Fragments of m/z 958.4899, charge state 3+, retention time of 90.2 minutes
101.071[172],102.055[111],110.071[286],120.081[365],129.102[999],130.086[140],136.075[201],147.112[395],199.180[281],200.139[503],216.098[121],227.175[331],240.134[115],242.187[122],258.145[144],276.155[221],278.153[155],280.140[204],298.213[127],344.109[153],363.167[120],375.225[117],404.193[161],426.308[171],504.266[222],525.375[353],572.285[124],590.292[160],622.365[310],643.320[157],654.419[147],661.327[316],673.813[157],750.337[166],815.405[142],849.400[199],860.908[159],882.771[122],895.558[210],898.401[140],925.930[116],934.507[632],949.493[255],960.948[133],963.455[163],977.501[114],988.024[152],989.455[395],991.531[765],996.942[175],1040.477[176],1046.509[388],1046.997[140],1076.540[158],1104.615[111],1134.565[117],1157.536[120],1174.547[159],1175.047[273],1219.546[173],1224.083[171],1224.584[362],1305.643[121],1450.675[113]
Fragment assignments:
147.11 y(1)
276.16 y(2)
375.23 y(3)
504.27 y(4)
750.34 y(6)
849.40 y(7)
977.50 y(8)
661.33 y(11)²⁺
1450.68 y(12)
860.91 y(15)²⁺
960.95 y(17)²⁺
989.46 y(18)²⁺
1174.55 y(21)²⁺
1224.08 y(22)²⁺
882.77 y(24)³⁺
227.18 b(2)
298.21 b(3)
426.31 b(4)
525.38 b(5)
654.42 b(6)
895.56 b(8)
129.10 y(1)-H2O
130.09 y(1)-NH3
258.15 y(2)-H2O
199.18 a(2)
101.07 Q immonium
102.06 E immonium
1175.05 y(21)²⁺ isotope
1224.58 y(22)²⁺ isotope
Match: LLAKVEQLGAEGNVEESQKVMDEVEK selected as M+1 (prob. 0.90)
PTMs: none
Source protein: Putative RNA-binding protein Luc7-like 2 (LUC7L2, Q9Y383)
Residues: 136-161
Species: Homo sapiens

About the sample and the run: Sample species: Homo sapiens. Sample details: method: strong cation exchange fractionation; extract: strong cation exchange peptide fraction; fraction: SCX fraction 5. Enzyme used for proteolysis: trypsin. Fragmentation = HCD.